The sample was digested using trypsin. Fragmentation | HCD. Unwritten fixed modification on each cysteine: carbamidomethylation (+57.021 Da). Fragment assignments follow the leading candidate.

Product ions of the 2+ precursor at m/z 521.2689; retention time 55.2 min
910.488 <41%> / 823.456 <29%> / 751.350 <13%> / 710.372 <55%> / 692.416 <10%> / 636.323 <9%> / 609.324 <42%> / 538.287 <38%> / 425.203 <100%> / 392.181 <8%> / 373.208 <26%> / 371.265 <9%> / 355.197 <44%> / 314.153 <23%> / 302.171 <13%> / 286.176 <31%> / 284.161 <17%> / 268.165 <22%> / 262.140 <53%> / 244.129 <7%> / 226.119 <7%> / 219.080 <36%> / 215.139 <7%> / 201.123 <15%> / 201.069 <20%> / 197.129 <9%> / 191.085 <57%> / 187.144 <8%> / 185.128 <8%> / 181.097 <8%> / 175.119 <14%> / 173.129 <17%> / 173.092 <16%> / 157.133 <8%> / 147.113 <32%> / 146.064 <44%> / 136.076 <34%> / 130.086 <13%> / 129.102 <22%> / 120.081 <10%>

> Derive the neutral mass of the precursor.
1040.523 Da, i.e. (m/z − 1.00728) × 2.

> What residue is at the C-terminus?
That is lysine (K).

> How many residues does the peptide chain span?
It contains 9 residues.

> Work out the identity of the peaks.
ion	m/z
y_1 +K	147.113
y_2 +D	262.140
y_3 +Y	425.203
y_4 +I	538.287
y_5 +A	609.324
y_6 +T	710.372
y_7 +L	823.456
y_8 +S	910.488
b_2 +MS	219.080
y_1-H2O	129.102
y_1-NH3	130.086
y_2-H2O	244.129
b_2-H2O	201.069
b_3-H2O	314.153
a_2	191.085
int(AI-CO)	157.133
int(TA)	173.092
int(SL-CO)	173.129
int(AI)	185.128
int(LT-CO)	187.144
int(LT-H2O)	197.129
int(SL)	201.123
int(LT)	215.139
int(LTA-H2O)	268.165
int(SLT-H2O)	284.161
int(LTA)	286.176
int(SLT)	302.171
int(SLTA)	373.208
int(IYD)	392.181
Imm-Y	136.076

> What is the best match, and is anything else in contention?
MSLTAIYDK
Conf.: confident

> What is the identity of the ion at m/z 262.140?
The signal at m/z 262.140 corresponds to y_2, namely the last 2 residues (DK), charge 1+.

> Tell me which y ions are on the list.
y1, y2, y3, y4, y5, y6, y7 and y8.

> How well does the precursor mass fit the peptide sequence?
Theory gives m/z 521.2679; the error is then +1.9 ppm.

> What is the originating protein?
Very large A-kinase anchor protein (CRYBG3, Q68DQ2), residues 1965 to 1973.